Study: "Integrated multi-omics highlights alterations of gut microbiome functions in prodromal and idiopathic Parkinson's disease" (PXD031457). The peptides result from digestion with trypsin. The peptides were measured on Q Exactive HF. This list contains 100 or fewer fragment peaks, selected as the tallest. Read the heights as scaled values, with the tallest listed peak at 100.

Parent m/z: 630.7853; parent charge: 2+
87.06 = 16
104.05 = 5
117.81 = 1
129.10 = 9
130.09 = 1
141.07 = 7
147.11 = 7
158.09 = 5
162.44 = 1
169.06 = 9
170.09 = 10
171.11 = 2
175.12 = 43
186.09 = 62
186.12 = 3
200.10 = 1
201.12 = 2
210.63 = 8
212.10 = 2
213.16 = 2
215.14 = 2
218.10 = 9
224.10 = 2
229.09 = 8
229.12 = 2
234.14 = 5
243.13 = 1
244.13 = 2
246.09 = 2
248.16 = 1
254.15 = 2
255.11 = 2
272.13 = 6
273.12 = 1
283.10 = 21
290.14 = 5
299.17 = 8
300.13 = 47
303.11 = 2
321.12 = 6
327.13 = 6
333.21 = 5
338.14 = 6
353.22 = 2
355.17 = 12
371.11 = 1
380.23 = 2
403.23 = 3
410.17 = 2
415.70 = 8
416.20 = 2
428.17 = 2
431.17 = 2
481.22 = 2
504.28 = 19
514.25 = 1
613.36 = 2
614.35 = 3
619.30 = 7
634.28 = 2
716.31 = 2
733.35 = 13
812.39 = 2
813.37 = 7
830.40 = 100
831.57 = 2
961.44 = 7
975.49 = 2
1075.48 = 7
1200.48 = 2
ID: ANNMPNDTIDR 0.99
Modifications: none
Precursor mass error: -0.3 ppm
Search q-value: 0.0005
Fragment assignments:
175.12 → y1
290.14 → y2
403.23 → y3
504.28 → y4
619.30 → y5
733.35 → y6
830.40 → y7
415.70 → y7++
961.44 → y8
481.22 → y8++
1075.48 → y9
186.09 → b2
300.13 → b3
431.17 → b4
273.12 → y2-NH3
812.39 → y7-H2O
813.37 → y7-NH3
169.06 → b2-NH3
283.10 → b3-NH3
158.09 → a2
272.13 → a3
201.12 → internal ID-CO
212.10 → internal PN
215.14 → internal TI
218.10 → internal NM-CO
229.09 → internal NN
229.12 → internal ID
246.09 → internal NM
327.13 → internal PND
428.17 → internal PNDT
87.06 → Imm-N
104.05 → Imm-M